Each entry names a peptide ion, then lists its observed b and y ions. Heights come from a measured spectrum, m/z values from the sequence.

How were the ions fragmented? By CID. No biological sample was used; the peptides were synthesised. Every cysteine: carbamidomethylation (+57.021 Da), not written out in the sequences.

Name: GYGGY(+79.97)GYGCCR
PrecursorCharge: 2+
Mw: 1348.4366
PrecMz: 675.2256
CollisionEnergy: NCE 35
msms:
- [221.092, 2, "b2"]
- [278.114, 2, "b3"]
- [335.150, 7, "y2"]
- [358.136, 9, "y5 2+"]
- [495.180, 8, "y3"]
- [536.672, 13, "y8 2+"]
- [552.202, 46, "y4"]
- [565.183, 100, "y9 2+"]
- [578.165, 24, "b5"]
- [635.186, 7, "b6"]
- [646.715, 5, "y10 2+"]
- [715.265, 11, "y5"]
- [772.286, 41, "y6"]
- [798.249, 14, "b7"]
- [855.271, 3, "b8"]
- [1015.316, 13, "y7"]
- [1072.338, 9, "y8"]
- [1129.359, 17, "y9"]
- [1175.332, 2, "b10"]

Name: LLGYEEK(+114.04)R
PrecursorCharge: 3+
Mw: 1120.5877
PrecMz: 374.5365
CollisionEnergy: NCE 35
msms:
- [175.119, 4, "y1"]
- [209.132, 2, "y2 2+"]
- [227.175, 41, "b2"]
- [273.653, 1, "y3 2+"]
- [284.197, 1, "b3"]
- [338.175, 6, "y4 2+"]
- [417.257, 8, "y2"]
- [419.706, 22, "y5 2+"]
- [448.217, 81, "y6 2+"]
- [474.245, 1, "b7 2+"]
- [504.759, 100, "y7 2+"]
- [546.299, 10, "y3"]
- [576.303, 1, "b5"]
- [675.342, 15, "y4"]

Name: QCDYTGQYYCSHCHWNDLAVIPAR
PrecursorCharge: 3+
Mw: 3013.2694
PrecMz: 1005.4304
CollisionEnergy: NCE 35
msms:
- [343.209, 38, "y3"]
- [370.245, 1, "y7 2+"]
- [404.123, 1, "b3"]
- [456.293, 46, "y4"]
- [555.361, 21, "y5"]
- [567.187, 7, "b4"]
- [577.819, 1, "y10 2+"]
- [626.398, 29, "y6"]
- [646.349, 9, "y11 2+"]
- [668.234, 5, "b5"]
- [725.256, 3, "b6"]
- [726.364, 12, "y12 2+"]
- [739.482, 75, "y7"]
- [782.285, 4, "b12 2+"]
- [794.894, 14, "y13 2+"]
- [838.410, 28, "y14 2+"]
- [853.315, 9, "b7"]
- [854.509, 28, "y8"]
- [862.300, 7, "b13 2+"]
- [918.425, 50, "y15 2+"]
- [930.830, 16, "b14 2+"]
- [968.552, 36, "y9"]
- [1016.378, 3, "b8"]
- [1023.869, 4, "b15 2+"]
- [1080.891, 1, "b16 2+"]
- [1081.488, 82, "y17 2+"]
- [1138.404, 12, "b17 2+"]
- [1145.518, 14, "y18 2+"]
- [1154.632, 46, "y10"]
- [1174.028, 100, "y19 2+"]
- [1179.441, 3, "b9"]
- [1194.946, 5, "b18 2+"]
- [1224.552, 62, "y20 2+"]
- [1230.465, 5, "b19 2+"]
- [1279.999, 9, "b20 2+"]
- [1291.691, 20, "y11"]
- [1306.084, 36, "y21 2+"]
- [1336.541, 16, "b21 2+"]
- [1363.597, 39, "y22 2+"]
- [1420.586, 9, "b23 2+"]
- [1426.504, 5, "b11"]
- [1451.721, 7, "y12"]
- [1563.563, 3, "b12"]
- [1675.812, 1, "y14"]
- [1835.843, 3, "y15"]

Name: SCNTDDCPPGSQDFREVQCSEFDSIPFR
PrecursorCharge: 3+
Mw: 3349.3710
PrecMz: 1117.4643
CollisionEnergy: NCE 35
msms:
- [419.240, 15, "y3"]
- [463.161, 1, "b4"]
- [532.324, 2, "y4"]
- [578.188, 3, "b5"]
- [619.356, 9, "y5"]
- [693.214, 6, "b6"]
- [734.383, 4, "y6"]
- [807.367, 1, "y13 2+"]
- [853.245, 8, "b7"]
- [869.333, 1, "b15 2+"]
- [881.452, 8, "y7"]
- [885.417, 4, "y14 2+"]
- [933.854, 2, "b16 2+"]
- [950.298, 2, "b8"]
- [958.952, 15, "y15 2+"]
- [983.389, 5, "b17 2+"]
- [1010.494, 4, "y8"]
- [1016.465, 10, "y16 2+"]
- [1047.351, 6, "b9"]
- [1080.494, 8, "y17 2+"]
- [1097.526, 7, "y9"]
- [1152.521, 9, "y19 2+"]
- [1191.404, 2, "b11"]
- [1201.047, 21, "y20 2+"]
- [1235.471, 5, "b21 2+"]
- [1249.574, 100, "y21 2+"]
- [1257.557, 7, "y10"]
- [1309.005, 3, "b22 2+"]
- [1329.589, 24, "y22 2+"]
- [1366.518, 7, "b23 2+"]
- [1385.615, 9, "y11"]
- [1410.034, 3, "b24 2+"]
- [1434.490, 4, "b13"]
- [1444.616, 3, "y24 2+"]
- [1466.576, 11, "b25 2+"]
- [1581.558, 1, "b14"]
- [1613.726, 1, "y13"]

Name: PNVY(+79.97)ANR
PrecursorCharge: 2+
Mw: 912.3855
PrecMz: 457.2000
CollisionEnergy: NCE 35
msms:
- [175.119, 25, "y1"]
- [212.103, 63, "b2"]
- [289.162, 9, "y2"]
- [302.118, 6, "y4 2+"]
- [311.171, 29, "b3"]
- [351.652, 6, "y5 2+"]
- [360.199, 29, "y3"]
- [408.674, 26, "y6 2+"]
- [554.201, 37, "b4"]
- [603.229, 91, "y4"]
- [625.238, 12, "b5"]
- [702.297, 100, "y5"]
- [739.281, 13, "b6"]
- [816.340, 45, "y6"]

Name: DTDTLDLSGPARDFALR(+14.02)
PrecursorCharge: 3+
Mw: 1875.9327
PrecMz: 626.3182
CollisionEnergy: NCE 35
msms:
- [189.135, 3, "y1"]
- [217.082, 7, "b2"]
- [332.109, 3, "b3"]
- [373.256, 2, "y3"]
- [396.230, 2, "y6 2+"]
- [433.157, 12, "b4"]
- [480.275, 15, "y8 2+"]
- [508.785, 51, "y9 2+"]
- [520.324, 2, "y4"]
- [546.241, 13, "b5"]
- [552.301, 39, "y10 2+"]
- [608.844, 28, "y11 2+"]
- [635.351, 3, "y5"]
- [661.268, 5, "b6"]
- [666.357, 100, "y12 2+"]
- [679.315, 1, "b13 2+"]
- [722.899, 48, "y13 2+"]
- [752.849, 1, "b14 2+"]
- [773.423, 35, "y14 2+"]
- [774.352, 10, "b7"]
- [788.368, 1, "b15 2+"]
- [830.936, 94, "y15 2+"]
- [844.910, 1, "b16 2+"]
- [861.384, 12, "b8"]
- [862.489, 2, "y7"]
- [918.405, 2, "b9"]

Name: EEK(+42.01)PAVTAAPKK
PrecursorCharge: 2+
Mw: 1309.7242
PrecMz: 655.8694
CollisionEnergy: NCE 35
msms:
- [372.261, 13, "y3"]
- [393.248, 3, "y8 2+"]
- [429.198, 17, "b3"]
- [441.774, 3, "y9 2+"]
- [443.298, 7, "y4"]
- [514.335, 6, "y5"]
- [526.827, 25, "y10 2+"]
- [582.817, 3, "b11 2+"]
- [591.348, 9, "y11 2+"]
- [597.288, 2, "b5"]
- [615.382, 32, "y6"]
- [696.356, 4, "b6"]
- [714.451, 6, "y7"]
- [785.488, 3, "y8"]
- [868.441, 2, "b8"]
- [882.541, 100, "y9"]
- [939.478, 6, "b9"]
- [1052.646, 3, "y10"]
- [1164.626, 2, "b11"]

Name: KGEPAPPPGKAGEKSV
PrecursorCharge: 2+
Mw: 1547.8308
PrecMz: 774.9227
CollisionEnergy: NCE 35
msms:
- [315.166, 13, "b3"]
- [333.213, 5, "y3"]
- [412.219, 2, "b4"]
- [483.256, 43, "b5"]
- [485.272, 5, "y10 2+"]
- [519.277, 5, "y5"]
- [533.798, 24, "y11 2+"]
- [580.309, 7, "b6"]
- [590.314, 7, "y6"]
- [608.820, 10, "b13 2+"]
- [617.843, 10, "y13 2+"]
- [672.867, 93, "b14 2+"]
- [677.362, 4, "b7"]
- [682.364, 2, "y14 2+"]
- [710.875, 21, "y15 2+"]
- [716.383, 20, "b15 2+"]
- [718.409, 5, "y7"]
- [831.436, 4, "b9"]
- [872.484, 10, "y9"]
- [959.531, 10, "b10"]
- [969.536, 16, "y10"]
- [1030.568, 12, "b11"]
- [1066.589, 100, "y11"]
- [1087.589, 4, "b12"]
- [1137.626, 4, "y12"]
- [1216.632, 24, "b13"]
- [1234.679, 37, "y13"]
- [1420.743, 2, "y15"]

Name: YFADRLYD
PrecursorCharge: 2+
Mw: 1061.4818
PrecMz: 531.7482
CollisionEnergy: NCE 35
msms:
- [283.650, 58, "y4 2+"]
- [297.108, 10, "y2"]
- [311.139, 29, "b2"]
- [382.176, 5, "b3"]
- [383.698, 17, "b6 2+"]
- [410.192, 1, "y3"]
- [450.217, 2, "y7 2+"]
- [465.229, 28, "b7 2+"]
- [497.203, 3, "b4"]
- [566.293, 4, "y4"]
- [653.304, 4, "b5"]
- [681.320, 13, "y5"]
- [752.357, 100, "y6"]
- [766.388, 20, "b6"]
- [899.426, 6, "y7"]
- [929.452, 7, "b7"]

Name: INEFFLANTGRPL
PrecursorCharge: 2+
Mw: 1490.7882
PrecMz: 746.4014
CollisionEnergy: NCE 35
msms:
- [228.134, 3, "b2"]
- [229.155, 22, "y2"]
- [329.188, 1, "y6 2+"]
- [357.177, 6, "b3"]
- [385.256, 10, "y3"]
- [442.277, 20, "y4"]
- [504.245, 9, "b4"]
- [543.325, 14, "y5"]
- [568.317, 2, "y10 2+"]
- [632.328, 60, "b11 2+"]
- [632.838, 21, "y11 2+"]
- [651.314, 16, "b5"]
- [657.368, 34, "y6"]
- [680.854, 82, "b12 2+"]
- [689.859, 20, "y12 2+"]
- [728.405, 65, "y7"]
- [764.398, 11, "b6"]
- [835.435, 12, "b7"]
- [841.489, 20, "y8"]
- [949.478, 8, "b8"]
- [988.557, 19, "y9"]
- [1050.526, 9, "b9"]
- [1107.547, 6, "b10"]
- [1135.626, 11, "y10"]
- [1263.648, 100, "b11"]
- [1264.668, 68, "y11"]

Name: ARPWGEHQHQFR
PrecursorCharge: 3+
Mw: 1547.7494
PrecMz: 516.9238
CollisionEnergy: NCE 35
msms:
- [175.119, 7, "y1"]
- [225.627, 1, "y3 2+"]
- [228.146, 12, "b2"]
- [256.142, 10, "b4 2+"]
- [284.653, 2, "b5 2+"]
- [294.156, 8, "y4 2+"]
- [322.187, 13, "y2"]
- [325.198, 4, "b3"]
- [349.174, 43, "b6 2+"]
- [358.185, 3, "y5 2+"]
- [417.704, 38, "b7 2+"]
- [426.715, 51, "y6 2+"]
- [450.246, 31, "y3"]
- [481.733, 42, "b8 2+"]
- [491.236, 10, "y7 2+"]
- [511.278, 100, "b4"]
- [519.747, 1, "y8 2+"]
- [550.263, 13, "b9 2+"]
- [568.299, 5, "b5"]
- [587.305, 78, "y4"]
- [612.786, 7, "y9 2+"]
- [614.292, 19, "b10 2+"]
- [661.313, 72, "y10 2+"]
- [687.826, 11, "b11 2+"]
- [697.342, 48, "b6"]
- [715.363, 37, "y5"]
- [834.401, 25, "b7"]
- [852.422, 4, "y6"]
- [962.459, 9, "b8"]
- [1038.486, 1, "y8"]

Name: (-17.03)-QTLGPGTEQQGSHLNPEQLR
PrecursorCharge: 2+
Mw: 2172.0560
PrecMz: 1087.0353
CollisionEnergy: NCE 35
msms:
- [326.171, 3, "b3"]
- [383.193, 3, "b4"]
- [416.262, 8, "y3"]
- [480.245, 4, "b5"]
- [537.267, 6, "b6"]
- [545.304, 9, "y4"]
- [638.314, 11, "b7"]
- [639.831, 11, "y11 2+"]
- [642.357, 100, "y5"]
- [652.797, 7, "b13 2+"]
- [703.860, 4, "y12 2+"]
- [709.339, 7, "b14 2+"]
- [756.400, 77, "y6"]
- [766.360, 8, "b15 2+"]
- [767.357, 11, "b8"]
- [768.382, 10, "y13 2+"]
- [814.887, 4, "b16 2+"]
- [818.906, 5, "y14 2+"]
- [847.416, 5, "y15 2+"]
- [869.484, 50, "y7"]
- [879.408, 6, "b17 2+"]
- [895.943, 51, "y16 2+"]
- [924.453, 45, "y17 2+"]
- [943.437, 10, "b18 2+"]
- [980.995, 17, "y18 2+"]
- [999.979, 13, "b19 2+"]
- [1006.543, 30, "y8"]
- [1023.474, 57, "b10"]
- [1031.519, 20, "y19 2+"]
- [1093.575, 9, "y9"]
- [1150.596, 40, "y10"]
- [1167.528, 7, "b12"]
- [1278.655, 26, "y11"]
- [1304.587, 31, "b13"]
- [1406.714, 12, "y12"]
- [1417.671, 31, "b14"]
- [1531.714, 73, "b15"]
- [1535.756, 12, "y13"]
- [1628.766, 3, "b16"]
- [1636.804, 2, "y14"]
- [1693.825, 2, "y15"]
- [1757.809, 4, "b17"]
- [1790.878, 1, "y16"]
- [1885.868, 6, "b18"]
- [1998.952, 16, "b19"]

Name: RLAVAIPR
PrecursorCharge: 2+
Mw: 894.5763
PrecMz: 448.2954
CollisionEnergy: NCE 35
msms:
- [175.119, 29, "y1"]
- [256.171, 7, "b5 2+"]
- [270.192, 5, "b2"]
- [272.172, 24, "y2"]
- [341.230, 5, "b3"]
- [361.240, 2, "b7 2+"]
- [370.245, 2, "y7 2+"]
- [385.256, 10, "y3"]
- [440.298, 49, "b4"]
- [456.293, 12, "y4"]
- [511.335, 27, "b5"]
- [555.361, 15, "y5"]
- [624.419, 100, "b6"]
- [626.398, 39, "y6"]
- [721.472, 17, "b7"]
- [739.482, 63, "y7"]